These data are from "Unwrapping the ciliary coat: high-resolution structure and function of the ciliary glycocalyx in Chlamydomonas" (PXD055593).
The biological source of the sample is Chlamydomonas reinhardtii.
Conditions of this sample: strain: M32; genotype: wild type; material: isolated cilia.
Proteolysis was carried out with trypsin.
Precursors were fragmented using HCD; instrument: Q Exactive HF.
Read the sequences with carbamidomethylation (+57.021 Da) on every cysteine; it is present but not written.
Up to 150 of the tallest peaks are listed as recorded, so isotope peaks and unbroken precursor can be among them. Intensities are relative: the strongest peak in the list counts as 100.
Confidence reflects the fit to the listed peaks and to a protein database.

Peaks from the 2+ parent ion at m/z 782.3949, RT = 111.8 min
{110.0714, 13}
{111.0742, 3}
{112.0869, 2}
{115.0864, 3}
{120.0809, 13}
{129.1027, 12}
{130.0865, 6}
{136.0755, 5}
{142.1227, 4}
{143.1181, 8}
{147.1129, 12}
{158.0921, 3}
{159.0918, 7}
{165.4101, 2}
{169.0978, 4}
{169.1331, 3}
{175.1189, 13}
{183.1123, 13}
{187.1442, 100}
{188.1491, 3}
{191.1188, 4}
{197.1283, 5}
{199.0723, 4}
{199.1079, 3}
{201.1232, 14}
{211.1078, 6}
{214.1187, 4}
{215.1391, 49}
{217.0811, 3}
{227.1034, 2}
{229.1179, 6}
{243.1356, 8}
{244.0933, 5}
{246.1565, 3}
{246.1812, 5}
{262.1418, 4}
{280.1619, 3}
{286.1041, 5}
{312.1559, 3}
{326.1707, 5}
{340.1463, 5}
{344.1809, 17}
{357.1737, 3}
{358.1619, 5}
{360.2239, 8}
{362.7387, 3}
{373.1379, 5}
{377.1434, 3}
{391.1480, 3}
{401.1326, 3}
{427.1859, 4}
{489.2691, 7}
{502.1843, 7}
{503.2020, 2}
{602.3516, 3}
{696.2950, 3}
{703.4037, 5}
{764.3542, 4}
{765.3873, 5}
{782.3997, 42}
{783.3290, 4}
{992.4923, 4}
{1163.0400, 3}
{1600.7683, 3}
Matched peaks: {"147.1129": "y1 +K", "246.1812": "y2 +V", "360.2239": "y3 +N", "489.2691": "y4 +E", "602.3516": "y5 +I", "703.4037": "y6 +T", "992.4923": "y9 +SSD", "215.1391": "b2 +TL", "344.1809": "b3 +E", "129.1027": "y1-H2O", "130.0865": "y1-NH3", "197.1283": "b2-H2O", "326.1707": "b3-H2O", "187.1442": "a2", "199.0723": "internal ES-H2O", "201.1232": "internal EV-CO", "211.1078": "internal EV-H2O", "214.1187": "internal NV", "217.0811": "internal ES", "229.1179": "internal EV", "243.1356": "internal LE", "244.0933": "internal EN", "358.1619": "internal EVE", "391.1480": "internal SSDT", "188.1491": "a2 iso1"}
What it could be:
- TLEVESSDTIENVK - 99%
Molecular formula: C65H110N16O28; Calculated mass: 1562.7675 Da; Precursor mass error: +4.9 ppm; Matched intensity: 57%; Backbone bonds with an ion: 9 of 13; Observed mass: 1562.775 Da; Peptide ends: one end was not made by the enzyme